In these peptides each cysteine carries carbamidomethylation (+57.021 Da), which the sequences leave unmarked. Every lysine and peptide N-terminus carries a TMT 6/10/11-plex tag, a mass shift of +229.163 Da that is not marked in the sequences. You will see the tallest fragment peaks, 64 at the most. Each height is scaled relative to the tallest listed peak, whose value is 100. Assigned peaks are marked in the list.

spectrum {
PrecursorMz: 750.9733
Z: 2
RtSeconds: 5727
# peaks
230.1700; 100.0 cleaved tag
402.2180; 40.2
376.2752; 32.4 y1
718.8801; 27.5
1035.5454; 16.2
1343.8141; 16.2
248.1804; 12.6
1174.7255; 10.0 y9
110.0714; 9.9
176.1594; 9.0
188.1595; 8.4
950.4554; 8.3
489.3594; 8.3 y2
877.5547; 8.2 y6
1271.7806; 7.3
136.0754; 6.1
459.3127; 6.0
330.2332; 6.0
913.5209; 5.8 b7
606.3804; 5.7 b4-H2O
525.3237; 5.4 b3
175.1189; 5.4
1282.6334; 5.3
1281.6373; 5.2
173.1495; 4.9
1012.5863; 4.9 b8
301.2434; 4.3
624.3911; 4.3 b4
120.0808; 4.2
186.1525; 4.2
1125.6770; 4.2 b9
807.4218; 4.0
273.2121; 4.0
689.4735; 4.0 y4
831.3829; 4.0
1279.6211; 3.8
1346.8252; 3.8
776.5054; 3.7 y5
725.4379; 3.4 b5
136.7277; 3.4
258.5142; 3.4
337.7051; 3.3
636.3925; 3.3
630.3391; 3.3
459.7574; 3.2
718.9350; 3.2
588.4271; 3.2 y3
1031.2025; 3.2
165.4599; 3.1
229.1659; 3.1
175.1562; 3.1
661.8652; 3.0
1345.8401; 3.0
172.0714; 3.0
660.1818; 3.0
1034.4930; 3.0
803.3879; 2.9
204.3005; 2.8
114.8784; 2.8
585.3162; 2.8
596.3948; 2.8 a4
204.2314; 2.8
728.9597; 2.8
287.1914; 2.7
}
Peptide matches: {"PPTVTSTVLK": "high, 99%"}
PTMs: only the fixed ones | Theoretical neutral mass: 1499.9329 Da | Bonds covered: 8 of 9 | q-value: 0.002 | Protein match: Collagen alpha-1(XII) chain (Col12a1, Q60847) | Protein's organism: Mus musculus | Specificity: one end was not made by the enzyme

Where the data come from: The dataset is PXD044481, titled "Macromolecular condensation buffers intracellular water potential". The biological material was derived from Mus musculus. Lysis in urea, Lys-C/trypsin digestion, TMT10plex labelling, pooled, basic pH reverse-phase fractionation into 18 fractions, nanoLC-MS/MS on Q Exactive Plus, data-dependent acquisition. The sample: material: primary lung fibroblasts; tmt channels: control, hypoosmotic, hyperosmotic, low temperature, high temperature (duplicates) mixed in one run. Cleavage enzyme: trypsin. Ion dissociation was performed by HCD.